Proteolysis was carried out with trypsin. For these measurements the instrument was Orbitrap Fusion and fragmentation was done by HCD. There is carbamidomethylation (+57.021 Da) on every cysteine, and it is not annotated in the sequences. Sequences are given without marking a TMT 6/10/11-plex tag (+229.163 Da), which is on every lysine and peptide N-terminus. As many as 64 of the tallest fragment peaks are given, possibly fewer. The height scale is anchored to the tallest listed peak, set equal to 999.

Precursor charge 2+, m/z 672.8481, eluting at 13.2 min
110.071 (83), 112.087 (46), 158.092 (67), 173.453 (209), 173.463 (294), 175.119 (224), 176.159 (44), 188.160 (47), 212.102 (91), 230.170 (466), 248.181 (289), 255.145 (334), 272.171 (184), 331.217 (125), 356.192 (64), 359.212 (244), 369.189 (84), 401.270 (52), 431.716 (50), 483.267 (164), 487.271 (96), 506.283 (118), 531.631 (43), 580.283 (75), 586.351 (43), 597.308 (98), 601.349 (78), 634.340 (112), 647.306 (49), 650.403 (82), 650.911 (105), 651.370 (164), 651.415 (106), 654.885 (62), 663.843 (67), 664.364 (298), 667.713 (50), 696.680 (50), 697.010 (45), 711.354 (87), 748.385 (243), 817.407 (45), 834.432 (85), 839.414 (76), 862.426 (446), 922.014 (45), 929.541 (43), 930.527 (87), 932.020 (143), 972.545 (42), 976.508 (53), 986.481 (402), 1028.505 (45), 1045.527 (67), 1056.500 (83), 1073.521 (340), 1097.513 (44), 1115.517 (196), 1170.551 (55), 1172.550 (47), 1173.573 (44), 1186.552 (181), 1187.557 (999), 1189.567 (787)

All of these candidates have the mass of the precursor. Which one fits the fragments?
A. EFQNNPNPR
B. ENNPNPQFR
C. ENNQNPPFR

Answer: A, EFQNNPNPR.

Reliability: near certain, 99%
Interpreted peaks:
112.087,imm. R-17
158.092,y1-17
175.119,y1
230.170,whole tag
255.145,y2-17
272.171,y2
331.217,a1
359.212,b1
369.189,y3-17
483.267,y4
506.283,b2
580.283,y5-17
597.308,y5
634.340,b3
663.843,parent-18(2+)
711.354,y6
748.385,b4
834.432,a5
839.414,y7
862.426,b5
986.481,y8
1045.527,a7
1056.500,b7-17
1073.521,b7